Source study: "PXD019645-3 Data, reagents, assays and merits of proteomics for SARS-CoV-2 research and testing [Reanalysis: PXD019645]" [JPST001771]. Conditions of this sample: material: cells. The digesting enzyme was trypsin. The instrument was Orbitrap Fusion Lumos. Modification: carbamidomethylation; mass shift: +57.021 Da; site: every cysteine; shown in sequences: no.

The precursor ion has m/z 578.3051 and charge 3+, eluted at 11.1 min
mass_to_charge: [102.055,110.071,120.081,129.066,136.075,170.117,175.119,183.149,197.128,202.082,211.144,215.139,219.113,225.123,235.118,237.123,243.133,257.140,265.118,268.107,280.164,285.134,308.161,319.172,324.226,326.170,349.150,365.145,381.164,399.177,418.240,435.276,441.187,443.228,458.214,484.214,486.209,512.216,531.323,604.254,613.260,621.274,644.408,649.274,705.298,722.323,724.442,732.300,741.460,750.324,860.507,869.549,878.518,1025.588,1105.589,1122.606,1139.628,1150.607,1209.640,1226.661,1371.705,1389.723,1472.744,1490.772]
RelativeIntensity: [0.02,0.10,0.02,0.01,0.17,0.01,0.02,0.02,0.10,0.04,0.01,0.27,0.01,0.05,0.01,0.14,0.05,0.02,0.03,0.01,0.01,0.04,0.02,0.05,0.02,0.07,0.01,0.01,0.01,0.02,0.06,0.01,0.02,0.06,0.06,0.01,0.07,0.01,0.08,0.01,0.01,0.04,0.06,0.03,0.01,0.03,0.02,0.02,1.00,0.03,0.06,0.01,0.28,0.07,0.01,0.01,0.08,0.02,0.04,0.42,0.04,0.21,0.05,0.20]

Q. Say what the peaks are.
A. 175.119 = y1, 319.172 = y3, 418.240 = y4, 531.323 = y5, 644.408 = y6, 741.460 = y7, 878.518 = y8, 1025.588 = y9, 1139.628 = y10, 1226.661 = y11, 1389.723 = y12, 1490.772 = y13, 243.133 = b2, 860.507 = y8-H2O, 1122.606 = y10-NH3, 1209.640 = y11-NH3, 1371.705 = y12-H2O, 225.123 = b2-H2O, 326.170 = b3-H2O, 102.055 = a1, 215.139 = a2, 183.149 = internal-PL-CO, 202.082 = internal-SN, 211.144 = internal-PL, 235.118 = internal-HP, 237.123 = internal-TY-CO, 257.140 = internal-FH-CO, 265.118 = internal-TY, 285.134 = internal-FH, 324.226 = internal-PLL, 349.150 = internal-SNF, 365.145 = internal-YSN, 399.177 = internal-NFH, 486.209 = internal-SNFH, 512.216 = internal-YSNF, 110.071 = imm H, 120.081 = imm F, 136.075 = imm Y

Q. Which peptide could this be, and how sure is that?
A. ELTYSNFHPLLVSGR
How sure: secure

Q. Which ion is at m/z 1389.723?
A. The identity of the m/z 1389.723 peak is y12: the last 12 residues (YSNFHPLLVSGR), charge 1+.

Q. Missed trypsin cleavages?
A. It has none.

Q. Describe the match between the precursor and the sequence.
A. The calculated m/z is 578.3054, so the error is -0.5 ppm.